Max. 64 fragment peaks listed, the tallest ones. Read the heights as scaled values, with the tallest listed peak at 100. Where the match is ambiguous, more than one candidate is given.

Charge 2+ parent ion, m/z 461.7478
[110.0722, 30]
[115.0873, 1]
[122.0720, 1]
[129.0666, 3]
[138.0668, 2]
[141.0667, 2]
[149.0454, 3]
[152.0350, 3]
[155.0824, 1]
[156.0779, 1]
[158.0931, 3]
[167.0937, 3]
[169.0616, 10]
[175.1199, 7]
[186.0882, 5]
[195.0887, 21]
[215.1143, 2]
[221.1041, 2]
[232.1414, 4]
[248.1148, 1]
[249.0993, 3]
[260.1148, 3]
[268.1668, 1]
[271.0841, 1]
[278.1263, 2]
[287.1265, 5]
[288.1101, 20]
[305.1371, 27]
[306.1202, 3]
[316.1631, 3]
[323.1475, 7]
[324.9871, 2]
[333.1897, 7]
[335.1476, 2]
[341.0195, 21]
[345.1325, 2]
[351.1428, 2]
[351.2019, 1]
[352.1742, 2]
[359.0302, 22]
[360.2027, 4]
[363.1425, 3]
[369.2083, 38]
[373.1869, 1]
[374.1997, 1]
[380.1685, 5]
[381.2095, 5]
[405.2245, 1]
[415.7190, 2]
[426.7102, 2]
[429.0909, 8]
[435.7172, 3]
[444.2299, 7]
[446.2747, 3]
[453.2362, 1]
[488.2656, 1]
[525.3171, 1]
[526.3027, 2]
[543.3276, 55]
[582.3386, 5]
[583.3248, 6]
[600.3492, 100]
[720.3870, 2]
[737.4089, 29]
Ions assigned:
110.07  Imm-H
155.08  internal GP
158.09  a2
167.09  internal HG-CO
169.06  b2-NH3
175.12  y1
186.09  b2
195.09  internal HG
215.11  y2-NH3
232.14  y2
268.17  internal GPL
305.14  b3-H2O
306.12  b3-NH3
316.16  y3-NH3
323.15  b3
333.19  y3
352.17  a4
360.20  y7-H2O(2+)
363.14  b4-NH3
369.21  y7(2+)
380.17  b4
405.22  internal HGPL
446.27  y4
453.24  parent-NH3(2+)
525.32  y5-H2O
526.30  y5-NH3
543.33  y5
582.34  y6-H2O
583.32  y6-NH3
600.35  y6
720.39  y7-NH3
737.41  y7
Top candidate: GQHGPLTGR
Posterior probability: 99%
Other candidates: none close
Molecular formula: C38H63N15O12 | Calculated mass: 921.4781 Da | Mass error: +3.2 ppm | Explained intensity: 74% | Organism: Homo sapiens | Precursor neutral mass: 921.481 Da

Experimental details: The sample was sourced from Homo sapiens. The peptide ions were fragmented by HCD.